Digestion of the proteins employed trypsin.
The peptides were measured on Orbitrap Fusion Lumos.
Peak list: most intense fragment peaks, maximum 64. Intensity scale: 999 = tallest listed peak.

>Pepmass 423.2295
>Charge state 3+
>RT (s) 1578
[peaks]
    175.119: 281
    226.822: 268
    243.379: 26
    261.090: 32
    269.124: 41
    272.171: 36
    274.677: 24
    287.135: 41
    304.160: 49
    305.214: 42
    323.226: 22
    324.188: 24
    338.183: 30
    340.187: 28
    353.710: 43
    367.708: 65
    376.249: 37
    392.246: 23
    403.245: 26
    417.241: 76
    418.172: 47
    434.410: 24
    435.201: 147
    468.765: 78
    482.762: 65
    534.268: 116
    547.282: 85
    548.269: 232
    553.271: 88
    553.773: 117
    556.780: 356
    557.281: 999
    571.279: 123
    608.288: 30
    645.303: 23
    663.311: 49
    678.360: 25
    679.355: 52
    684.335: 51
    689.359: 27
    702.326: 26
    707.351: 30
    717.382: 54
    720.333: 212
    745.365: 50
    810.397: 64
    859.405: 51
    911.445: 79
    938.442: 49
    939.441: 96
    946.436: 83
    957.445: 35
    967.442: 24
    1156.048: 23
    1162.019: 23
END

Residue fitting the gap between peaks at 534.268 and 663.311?
Gap: 129.043 | Match: glutamine (Q) with deamidation | Residue mass: 129.043

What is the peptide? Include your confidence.
1. (tmtpro)-SRGQ(deam)VMER 98%

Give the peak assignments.
175.119 is y1; 304.160 is y2; 435.201 is y3; 534.268 is y4; 663.311 is y5; 720.333 is y6; 392.246 is b1; 274.677 is b2++; 367.708 is b4++; 417.241 is b5++; 482.762 is b6++; 547.282 is b7++; 287.135 is y2-NH3; 418.172 is y3-NH3; 645.303 is y5-H2O; 702.326 is y6-H2O; 859.405 is y7-NH3; 717.382 is b4-NH3; 305.214 is tag ion

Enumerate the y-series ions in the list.
y1, y2, y3, y4, y5 and y6.

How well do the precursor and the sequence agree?
The m/z should be 423.2298 in theory, so the error is -0.7 ppm.

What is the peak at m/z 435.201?
Identity of m/z 435.201: y3 - the last 3 residues (MER), charge 1+.